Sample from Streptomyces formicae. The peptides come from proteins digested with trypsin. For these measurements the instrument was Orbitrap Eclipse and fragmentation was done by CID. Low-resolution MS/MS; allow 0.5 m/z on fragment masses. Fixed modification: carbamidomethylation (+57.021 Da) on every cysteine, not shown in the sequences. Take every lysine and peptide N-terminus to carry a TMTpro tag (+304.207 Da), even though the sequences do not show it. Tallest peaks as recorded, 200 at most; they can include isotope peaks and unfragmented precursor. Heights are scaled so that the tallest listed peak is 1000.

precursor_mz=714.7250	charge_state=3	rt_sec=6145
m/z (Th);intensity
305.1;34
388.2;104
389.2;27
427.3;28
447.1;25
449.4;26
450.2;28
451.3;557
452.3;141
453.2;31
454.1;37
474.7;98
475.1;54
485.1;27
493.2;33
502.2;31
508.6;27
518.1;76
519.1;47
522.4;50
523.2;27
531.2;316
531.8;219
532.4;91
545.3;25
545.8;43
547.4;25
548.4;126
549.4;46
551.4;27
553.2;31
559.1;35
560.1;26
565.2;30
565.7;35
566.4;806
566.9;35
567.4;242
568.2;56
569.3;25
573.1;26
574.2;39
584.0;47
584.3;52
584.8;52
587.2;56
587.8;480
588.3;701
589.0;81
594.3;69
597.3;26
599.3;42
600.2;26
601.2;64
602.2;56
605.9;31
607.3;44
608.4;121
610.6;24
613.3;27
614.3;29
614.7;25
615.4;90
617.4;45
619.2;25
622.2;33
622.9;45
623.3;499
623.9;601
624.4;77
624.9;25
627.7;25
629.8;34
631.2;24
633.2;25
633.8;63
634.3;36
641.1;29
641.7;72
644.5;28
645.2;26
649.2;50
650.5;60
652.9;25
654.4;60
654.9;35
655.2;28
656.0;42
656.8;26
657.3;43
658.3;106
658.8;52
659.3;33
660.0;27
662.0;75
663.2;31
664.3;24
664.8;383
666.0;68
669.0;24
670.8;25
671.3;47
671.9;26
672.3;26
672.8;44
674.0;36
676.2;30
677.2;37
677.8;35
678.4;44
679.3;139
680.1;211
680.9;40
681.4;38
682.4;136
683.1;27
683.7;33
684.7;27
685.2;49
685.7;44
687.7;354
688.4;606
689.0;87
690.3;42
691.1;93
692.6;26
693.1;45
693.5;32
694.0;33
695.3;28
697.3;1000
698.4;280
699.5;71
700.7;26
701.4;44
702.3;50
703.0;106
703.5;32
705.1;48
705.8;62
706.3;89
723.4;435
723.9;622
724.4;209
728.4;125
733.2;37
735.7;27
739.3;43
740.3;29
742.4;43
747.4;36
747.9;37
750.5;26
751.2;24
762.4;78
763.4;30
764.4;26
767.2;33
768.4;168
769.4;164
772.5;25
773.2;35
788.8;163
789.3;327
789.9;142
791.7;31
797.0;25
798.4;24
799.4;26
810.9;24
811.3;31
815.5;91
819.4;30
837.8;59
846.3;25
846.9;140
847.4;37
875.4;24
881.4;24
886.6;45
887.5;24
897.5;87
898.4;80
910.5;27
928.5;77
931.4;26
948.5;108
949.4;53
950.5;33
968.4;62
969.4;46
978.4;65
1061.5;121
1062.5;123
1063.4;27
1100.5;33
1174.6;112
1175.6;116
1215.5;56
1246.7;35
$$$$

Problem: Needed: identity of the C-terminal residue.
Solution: Lysine, written K.

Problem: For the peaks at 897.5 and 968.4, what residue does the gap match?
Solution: The distance between the peaks is 70.9, which fits the residue mass of alanine (A), 71.0.

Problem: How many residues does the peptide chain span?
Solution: Its length is 14 residues.

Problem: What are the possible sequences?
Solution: DTQIGELIAEAMDK, probability 99%

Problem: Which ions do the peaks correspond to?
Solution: y3 at 697.3 | y2 at 566.4 | b11++ at 723.9 | b9++ at 623.9 | y1 at 451.3 | b8++ at 587.8 | b10++ at 687.7 | b12++ at 789.3 | b7++ at 531.2 | y3 iso1 at 698.4 | y4 at 768.4 | y1 iso1 at 452.3 | b13++ at 846.9 | y2-H2O at 548.4 | b7 at 1061.5 | b8 at 1174.6 | b6 at 948.5 | y10++ at 691.1 | y5 at 897.5 | b4 at 762.4 | y6 at 968.4 | b6 iso1 at 949.4 | y6 iso1 at 969.4 | y2-H2O iso1 at 549.4 | b5 at 819.4 | b4 iso1 at 763.4